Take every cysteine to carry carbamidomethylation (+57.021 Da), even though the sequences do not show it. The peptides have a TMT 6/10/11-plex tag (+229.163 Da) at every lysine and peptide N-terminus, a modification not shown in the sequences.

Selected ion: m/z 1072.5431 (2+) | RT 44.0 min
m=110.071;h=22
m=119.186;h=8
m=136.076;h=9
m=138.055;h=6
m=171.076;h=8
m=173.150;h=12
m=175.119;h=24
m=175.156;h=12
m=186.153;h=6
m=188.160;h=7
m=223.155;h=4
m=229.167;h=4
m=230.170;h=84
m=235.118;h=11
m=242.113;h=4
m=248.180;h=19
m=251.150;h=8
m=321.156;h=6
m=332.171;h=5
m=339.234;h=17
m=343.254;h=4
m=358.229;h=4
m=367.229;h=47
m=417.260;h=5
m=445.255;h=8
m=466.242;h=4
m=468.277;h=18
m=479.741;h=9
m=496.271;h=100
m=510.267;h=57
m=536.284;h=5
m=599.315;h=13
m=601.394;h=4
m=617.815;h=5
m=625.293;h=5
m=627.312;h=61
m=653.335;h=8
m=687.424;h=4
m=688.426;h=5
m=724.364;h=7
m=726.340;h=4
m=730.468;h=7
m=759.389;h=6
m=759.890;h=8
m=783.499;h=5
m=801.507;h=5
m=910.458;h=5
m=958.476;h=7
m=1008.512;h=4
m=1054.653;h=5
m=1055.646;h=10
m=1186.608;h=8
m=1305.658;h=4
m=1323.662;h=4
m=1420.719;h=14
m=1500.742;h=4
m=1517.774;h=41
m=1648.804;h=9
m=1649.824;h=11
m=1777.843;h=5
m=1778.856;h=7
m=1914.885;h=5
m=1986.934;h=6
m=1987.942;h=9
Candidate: HEMPPHIYAITDTAYR
Confidence: confident
PTMs: only the fixed ones
Precursor mass error: -0.3 ppm
Explained intensity: 77%
Bonds covered: 12 of 15
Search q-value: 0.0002
Protein match: Myosin-9 (MYH9, A0A669EV78)
Neutral mass: 2143.072 Da
Matched peaks:
496.271  b2
230.170  whole tag
627.312  b3
510.267  y4
367.229  b1
1517.774  y13
175.119  y1
110.071  imm. H
468.277  a2
339.234  a1
1420.719  y12
599.315  a3
235.118  int(PH)
1648.804  y14
136.076  imm. Y
1186.608  y10
759.890  y13^2 isotope
251.150  int(HI)
653.335  b9^2
445.255  int(PPHI)
1778.856  y15 isotope
958.476  b6
724.364  b4
759.389  y13^2
321.156  y2-17
1777.843  y15
910.458  y8
332.171  int(PPH)
617.815  b8^2
625.293  y5
223.155  int(HI-28)
1305.658  b9
1323.662  y11
1500.742  y13-17
726.340  y6

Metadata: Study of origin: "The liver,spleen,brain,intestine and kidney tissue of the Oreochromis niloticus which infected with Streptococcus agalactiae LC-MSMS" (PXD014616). The sample under study is from Oreochromis niloticus niloticus. Sample details: fraction: 10. Digestion protease: trypsin. Instrument: Q Exactive, HCD.